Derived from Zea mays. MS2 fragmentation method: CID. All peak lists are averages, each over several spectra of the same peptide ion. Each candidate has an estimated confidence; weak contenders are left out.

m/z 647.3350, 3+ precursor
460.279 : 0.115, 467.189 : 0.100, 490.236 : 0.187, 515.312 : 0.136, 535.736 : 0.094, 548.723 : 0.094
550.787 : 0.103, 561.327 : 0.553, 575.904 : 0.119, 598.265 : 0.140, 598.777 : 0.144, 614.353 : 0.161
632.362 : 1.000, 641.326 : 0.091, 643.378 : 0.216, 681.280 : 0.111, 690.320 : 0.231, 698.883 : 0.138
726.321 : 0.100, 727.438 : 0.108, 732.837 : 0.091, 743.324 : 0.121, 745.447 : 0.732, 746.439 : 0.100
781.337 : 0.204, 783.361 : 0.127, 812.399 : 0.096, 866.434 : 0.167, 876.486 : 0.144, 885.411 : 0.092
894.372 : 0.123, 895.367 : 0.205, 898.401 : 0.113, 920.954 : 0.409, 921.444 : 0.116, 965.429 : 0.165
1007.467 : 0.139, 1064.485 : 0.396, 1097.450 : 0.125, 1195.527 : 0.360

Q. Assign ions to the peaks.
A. 460.279 y4 | 561.327 y5 | 632.362 y6 | 745.447 y7 | 876.486 y8 | 698.883 y13(2+) | 920.954 y17(2+) | 681.280 b6 | 894.372 b8 | 1007.467 b9 | 1064.485 b10 | 1195.527 b11 | 598.265 b11(2+) | 690.320 b13(2+) | 614.353 y6-H2O | 727.438 y7-H2O | 641.326 precursor-H2O(3+) | 467.189 int(DDVH) | 598.777 b11(2+)+i | 746.439 y7+i | 921.444 y17(2+)+i

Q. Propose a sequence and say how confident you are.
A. {"VDDDVHVNLGMLATTLAR": 0.99}

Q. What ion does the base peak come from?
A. At m/z 632.362: y6, corresponding to the last 6 residues (ATTLAR), charge 1+.

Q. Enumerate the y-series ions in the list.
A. y4, y5, y6, y7, y8, y13 and y17.

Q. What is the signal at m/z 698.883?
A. Ion y13(2+) is the peak at m/z 698.883: the last 13 residues (HVNLGMLATTLAR), charge 2+.